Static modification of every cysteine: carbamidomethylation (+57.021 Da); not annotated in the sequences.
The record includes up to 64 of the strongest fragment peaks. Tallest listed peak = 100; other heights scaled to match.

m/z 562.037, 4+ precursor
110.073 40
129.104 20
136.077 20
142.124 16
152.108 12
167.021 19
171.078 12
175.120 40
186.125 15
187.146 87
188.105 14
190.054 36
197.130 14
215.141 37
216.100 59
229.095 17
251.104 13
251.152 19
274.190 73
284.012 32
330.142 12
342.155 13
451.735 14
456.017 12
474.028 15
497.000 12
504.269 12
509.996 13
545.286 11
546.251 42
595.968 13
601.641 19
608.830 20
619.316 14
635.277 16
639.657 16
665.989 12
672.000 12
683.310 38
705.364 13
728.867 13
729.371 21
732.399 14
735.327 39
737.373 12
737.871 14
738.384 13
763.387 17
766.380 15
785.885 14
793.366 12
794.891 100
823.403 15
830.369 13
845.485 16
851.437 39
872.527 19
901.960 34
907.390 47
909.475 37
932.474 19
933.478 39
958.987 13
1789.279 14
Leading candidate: LTNNTLDQEGHIILHSM[+15.9949]HR
Estimated confidence: almost certain, 99%
Close rivals: nothing close
PTMs: oxidation on M17
Chemical formula: C94H153N31O31S
Theoretical neutral mass: 2244.1069 Da
Share of listed intensity explained: 54%
Bond coverage: 11 of 18
Protein: MAX gene-associated protein (MGA, Q8IWI9)
Measured neutral mass: 2244.119 Da
Order not shown by the fragments: L1-T2, Q8-E9, G10-I12, S16-H18
Fragment assignments: y_1 +R 175.12; y_4 +SM[+15.9949]H 546.25; y_5 +H 683.31; y_5^2 342.16; y_7 +IL 909.48; y_10^2 +GHI 608.83; y_12^2 +QE 737.37; y_13^2 +D 794.89; y_14^2 +L 851.44; y_15^2 +T 901.96; y_15^3 601.64; y_16^2 +N 958.99; y_16^3 639.66; b_2 +LT 215.14; y_6-64 732.40; y_7-64 845.49; y_12-17^2 728.87; y_13-18^2 785.89; b_2-18 197.13; a_2 187.15; internal TN-28 188.11; internal TN 216.10; internal NN 229.10; internal HI 251.15; internal TNN 330.14; immonium H 110.07; y_12-17^2 M+1 729.37; y_12^2 M+1 737.87

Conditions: The biological source of the sample is Homo sapiens. Peptides were produced with trypsin as the protease. The spectra were recorded with HCD fragmentation.